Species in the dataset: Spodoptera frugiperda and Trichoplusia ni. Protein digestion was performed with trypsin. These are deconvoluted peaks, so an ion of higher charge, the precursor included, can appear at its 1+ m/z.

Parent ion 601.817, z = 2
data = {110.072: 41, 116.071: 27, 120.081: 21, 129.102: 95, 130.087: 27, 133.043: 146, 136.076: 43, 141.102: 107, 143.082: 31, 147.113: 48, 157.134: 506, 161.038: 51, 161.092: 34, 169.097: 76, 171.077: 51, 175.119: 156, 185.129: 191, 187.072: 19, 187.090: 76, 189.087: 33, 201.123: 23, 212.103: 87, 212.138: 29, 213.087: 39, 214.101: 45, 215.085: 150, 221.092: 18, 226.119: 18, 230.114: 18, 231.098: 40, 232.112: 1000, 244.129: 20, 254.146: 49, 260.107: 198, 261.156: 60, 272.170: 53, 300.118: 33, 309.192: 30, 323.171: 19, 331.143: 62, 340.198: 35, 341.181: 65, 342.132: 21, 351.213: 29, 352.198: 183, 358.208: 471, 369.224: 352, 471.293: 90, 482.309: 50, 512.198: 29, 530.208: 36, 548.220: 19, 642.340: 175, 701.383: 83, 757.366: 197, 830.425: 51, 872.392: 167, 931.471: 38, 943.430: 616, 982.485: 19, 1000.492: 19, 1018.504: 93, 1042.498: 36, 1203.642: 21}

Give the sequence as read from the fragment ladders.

Precursor (2+) at m/z 601.817: neutral mass 1201.619 Da.

With water plus a proton (19.018) as the starting point, the y ladder from the C-terminus reads:
y1 147.113: +128.095 = K
y2 261.156: +114.043 = N
y3 358.208: +97.052 = P
y4 471.293: +113.085 = L/I
y6 701.383: +230.090 = a gap, perhaps E + T, or M + V
y7 830.425: +129.042 = E
y8 931.471: +101.046 = T
y9 1018.504: +87.033 = S
What remains between the final y ion and the whole peptide (MH+)? 184.12 = a gap, perhaps A + L/I

Together the steps give <gap 184.12>STE<gap 230.090>LPNK, with each open stretch written as its mass. Read L as L or I.

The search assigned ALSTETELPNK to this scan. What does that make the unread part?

184.12 = AL (calculated 184.121)
230.090 = TE (calculated 230.090)
Total: 1201.619 Da calculated, 1201.619 Da from the precursor.

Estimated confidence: secure, 99%
What each peak is: 129.102: y1-H2O, 130.087: y1-NH3, 147.113: y1, 157.134: a2, 185.129: b2, 244.129: y2-NH3, 254.146: b3-H2O, 261.156: y2, 340.198: y3-H2O, 341.181: y3-NH3, 358.208: y3, 471.293: y4, 701.383: y6, 830.425: y7, 931.471: y8, 1000.492: y9-H2O, 1018.504: y9